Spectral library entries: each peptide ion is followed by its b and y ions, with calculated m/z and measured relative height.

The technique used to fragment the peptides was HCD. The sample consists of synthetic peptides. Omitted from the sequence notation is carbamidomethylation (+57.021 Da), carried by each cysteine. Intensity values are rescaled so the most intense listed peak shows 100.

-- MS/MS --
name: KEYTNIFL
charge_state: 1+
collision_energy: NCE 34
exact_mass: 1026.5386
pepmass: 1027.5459
m/z	intensidad [%]	asignación
749.383	100	b6
421.208	50	b3
636.299	47	b5
522.256	39	b4
258.145	32	b2
896.451	31	b7
279.170	20	y2
506.297	3	y4
392.254	2	y3

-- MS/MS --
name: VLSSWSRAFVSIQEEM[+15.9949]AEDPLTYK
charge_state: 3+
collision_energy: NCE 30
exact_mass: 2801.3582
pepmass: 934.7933
m/z	intensidad [%]	asignación
621.361	100	y5
1133.610	31	b10
936.467	30	y8
411.224	26	y3
1333.726	26	b12
1034.542	25	b9
1220.642	25	b11
310.176	23	y2
736.388	23	y6
213.160	20	b2
865.430	20	y7
1083.503	14	y9
1212.545	14	y10
1341.588	13	y11
147.113	12	y1
1461.785	11	b13
1295.610	8	y22++
1469.646	5	y12
816.436	4	b7
300.192	3	b3
517.775	3	b9++
887.473	3	b8

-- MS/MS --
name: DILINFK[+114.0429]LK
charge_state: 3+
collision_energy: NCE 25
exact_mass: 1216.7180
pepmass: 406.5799
m/z	intensidad [%]	asignación
763.446	100	y5
229.118	30	b2
649.403	25	y4
502.335	20	y3
260.197	13	y2
876.530	12	y6
342.202	10	b3
495.311	9	y7++
147.113	8	y1
438.769	8	y6++
325.205	2	y4++
382.227	2	y5++

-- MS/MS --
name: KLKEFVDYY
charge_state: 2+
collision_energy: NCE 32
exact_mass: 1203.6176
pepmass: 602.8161
m/z	intensidad [%]	asignación
182.081	100	y1
860.488	84	b7
345.145	48	y2
745.461	34	b6
1023.551	33	b8
430.747	27	b7++
646.392	24	b5
242.186	10	b2
370.281	10	b3
512.279	10	b8++
499.324	8	b4
963.446	8	y7
1076.530	6	y8

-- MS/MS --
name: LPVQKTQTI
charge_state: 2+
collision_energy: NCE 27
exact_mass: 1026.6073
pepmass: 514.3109
m/z	intensidad [%]	asignación
457.769	100	y8++
817.478	17	y7
718.409	16	y6
448.764	12	b8++
211.144	10	b2
233.150	8	y2
914.531	8	y8
590.351	6	y5
310.213	4	b3
795.472	4	b7
409.243	3	y7++
438.271	3	b4
132.102	2	y1
896.520	2	b8
566.366	1	b5
667.414	1	b6

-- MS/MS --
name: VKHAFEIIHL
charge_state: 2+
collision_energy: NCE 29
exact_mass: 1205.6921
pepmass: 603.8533
m/z	intensidad [%]	asignación
490.272	100	y8++
269.161	55	y2
538.306	27	b9++
842.477	24	y7
979.536	22	y8
554.319	16	y9++
771.440	16	y6
938.546	16	b8
228.171	14	b2
825.462	10	b7
365.230	8	b3
382.245	8	y3
712.378	7	b6
436.267	6	b4
624.372	5	y5
495.329	4	y4
132.102	3	y1
583.335	2	b5
469.777	1	b8++

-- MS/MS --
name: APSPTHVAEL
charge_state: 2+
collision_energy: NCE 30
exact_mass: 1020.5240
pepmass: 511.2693
m/z	intensidad [%]	asignación
475.751	100	y9++
853.441	75	y8
766.409	70	y7
169.097	51	b2
132.102	37	y1
345.682	26	b7++
761.394	26	b8
890.437	26	b9
690.357	25	b7
445.722	24	b9++
256.129	23	b3
591.289	15	b6
950.494	13	y9
381.201	12	b8++
568.309	12	y5
261.145	10	y2
332.182	9	y3
383.708	9	y7++
669.357	6	y6
296.148	4	b6++
353.182	3	b4
427.224	3	y8++
431.250	3	y4
454.230	2	b5

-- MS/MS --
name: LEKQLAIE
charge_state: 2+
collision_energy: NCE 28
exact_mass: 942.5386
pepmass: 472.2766
m/z	intensidad [%]	asignación
683.409	100	b6
148.060	77	y1
261.145	41	y2
701.419	39	y6
796.493	20	b7
243.134	19	b2
830.462	18	y7
612.372	15	b5
342.208	13	b6++
499.287	12	b4
371.229	4	b3
306.689	2	b5++
445.266	2	y4
573.324	2	y5